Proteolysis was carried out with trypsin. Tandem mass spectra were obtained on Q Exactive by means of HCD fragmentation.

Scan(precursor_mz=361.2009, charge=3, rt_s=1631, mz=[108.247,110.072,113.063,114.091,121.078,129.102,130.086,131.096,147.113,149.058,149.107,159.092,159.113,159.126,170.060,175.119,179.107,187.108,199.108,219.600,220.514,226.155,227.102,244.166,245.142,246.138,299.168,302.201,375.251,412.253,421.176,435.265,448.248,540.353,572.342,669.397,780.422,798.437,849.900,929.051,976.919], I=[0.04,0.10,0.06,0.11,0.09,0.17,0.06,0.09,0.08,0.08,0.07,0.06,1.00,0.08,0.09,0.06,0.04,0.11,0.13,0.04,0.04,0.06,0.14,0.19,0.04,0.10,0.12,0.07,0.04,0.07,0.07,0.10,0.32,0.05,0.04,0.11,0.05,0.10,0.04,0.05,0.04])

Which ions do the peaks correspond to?
147.11 (y1) | 244.17 (y2) | 412.25 (y4) | 540.35 (y5) | 669.40 (y6) | 798.44 (y7) | 448.25 (y8^2+) | 299.17 (y8^3+) | 187.11 (b2) | 129.10 (y1-18) | 130.09 (y1-17) | 226.16 (y2-18) | 780.42 (y7-18) | 159.11 (a2) | 199.11 (PE-28 internal) | 227.10 (PE internal)

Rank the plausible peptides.
SVPEEKPAPK
Reliability: confident